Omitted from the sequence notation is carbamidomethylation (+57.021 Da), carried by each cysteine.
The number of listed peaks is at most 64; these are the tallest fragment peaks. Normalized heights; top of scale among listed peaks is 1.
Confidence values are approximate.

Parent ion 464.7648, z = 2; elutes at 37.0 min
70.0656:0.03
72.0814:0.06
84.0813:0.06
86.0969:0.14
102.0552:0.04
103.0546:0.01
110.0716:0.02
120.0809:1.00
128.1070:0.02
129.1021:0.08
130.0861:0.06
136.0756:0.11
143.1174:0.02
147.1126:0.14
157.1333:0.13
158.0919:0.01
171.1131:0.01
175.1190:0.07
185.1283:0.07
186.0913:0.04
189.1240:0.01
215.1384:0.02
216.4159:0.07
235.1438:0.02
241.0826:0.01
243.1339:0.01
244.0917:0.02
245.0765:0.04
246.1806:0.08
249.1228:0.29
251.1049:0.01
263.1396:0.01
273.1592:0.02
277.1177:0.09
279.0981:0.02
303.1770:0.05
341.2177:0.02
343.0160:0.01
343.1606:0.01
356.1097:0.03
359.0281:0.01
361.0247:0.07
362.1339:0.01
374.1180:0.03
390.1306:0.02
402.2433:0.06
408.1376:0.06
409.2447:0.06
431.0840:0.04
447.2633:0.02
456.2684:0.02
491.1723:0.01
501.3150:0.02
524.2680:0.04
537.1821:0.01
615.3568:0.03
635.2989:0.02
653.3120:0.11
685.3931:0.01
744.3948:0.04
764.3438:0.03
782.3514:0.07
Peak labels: immonium V 72.08 | immonium L/I 86.10 | immonium E 102.06 | a2 157.13 | y1-NH3 158.09 | y1 175.12 | b2 185.13 | y3 303.18 | y4 402.24 | y5 501.32 | y6 615.36 | y7 744.39
Peptide matches: {"ALENVVGAR": "near certain"}
Elemental formula: C39H69N13O13; Precursor error: +1.4 ppm; Matched intensity: 19%; Backbone bonds with an ion: 6 of 8; Protein: Angiotensin-converting enzyme 2 (Ace2, Q8R0I0); Protein positions: 569-577; Protein's organism: Mus musculus; Residues the ladder does not order: A1-L2, G7-A8

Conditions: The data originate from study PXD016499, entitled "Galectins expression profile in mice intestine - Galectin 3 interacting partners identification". The sample was taken from Mus musculus. Conditions of this sample: strain: C57BL/6; material: jejunum enterocytes. For digestion, trypsin was used. The experiment used HCD for fragmentation.